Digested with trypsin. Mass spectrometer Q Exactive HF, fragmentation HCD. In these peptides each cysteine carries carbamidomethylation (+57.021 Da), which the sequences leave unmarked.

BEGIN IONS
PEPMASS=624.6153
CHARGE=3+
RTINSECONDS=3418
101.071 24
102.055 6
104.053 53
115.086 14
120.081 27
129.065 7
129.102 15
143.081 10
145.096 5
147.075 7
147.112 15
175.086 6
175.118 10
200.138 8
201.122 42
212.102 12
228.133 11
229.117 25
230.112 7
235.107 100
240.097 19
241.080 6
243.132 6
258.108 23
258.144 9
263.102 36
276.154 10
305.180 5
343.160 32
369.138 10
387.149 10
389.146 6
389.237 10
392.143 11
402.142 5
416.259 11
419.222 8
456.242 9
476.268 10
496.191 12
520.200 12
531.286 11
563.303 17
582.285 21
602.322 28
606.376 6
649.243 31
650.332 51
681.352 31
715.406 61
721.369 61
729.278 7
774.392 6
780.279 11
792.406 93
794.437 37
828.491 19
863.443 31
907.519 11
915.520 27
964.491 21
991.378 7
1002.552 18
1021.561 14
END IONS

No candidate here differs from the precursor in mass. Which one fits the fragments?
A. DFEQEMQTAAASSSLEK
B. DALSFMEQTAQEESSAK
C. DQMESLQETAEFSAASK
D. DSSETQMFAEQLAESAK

Option: A; peptide: DFEQEMQTAAASSSLEK. Matched fragment ions of the b and y series: 15 for A, 2 for B, 2 for C and 2 for D.

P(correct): 0.99
Identified fragments:
mz,ion
101.071,immonium Q
102.055,immonium E
104.053,immonium M
115.086,int AA-CO
120.081,immonium F
129.102,y1-H2O
143.081,int AA
147.112,y1
201.122,int SL
212.102,int QT-H2O
230.112,int QT
235.107,a2
240.097,int EQ-H2O
243.132,int LE
258.108,int EQ
258.144,y2-H2O
263.102,b2
276.154,y2
369.138,int EQE-H2O
387.149,int EQE
389.146,int QEM
389.237,y3
392.143,b3
476.268,y4
520.200,b4
563.303,y5
649.243,b5
650.332,y6
721.369,y7
774.392,y8-H2O
780.279,b6
792.406,y8
863.443,y9
964.491,y10
991.378,b8-H2O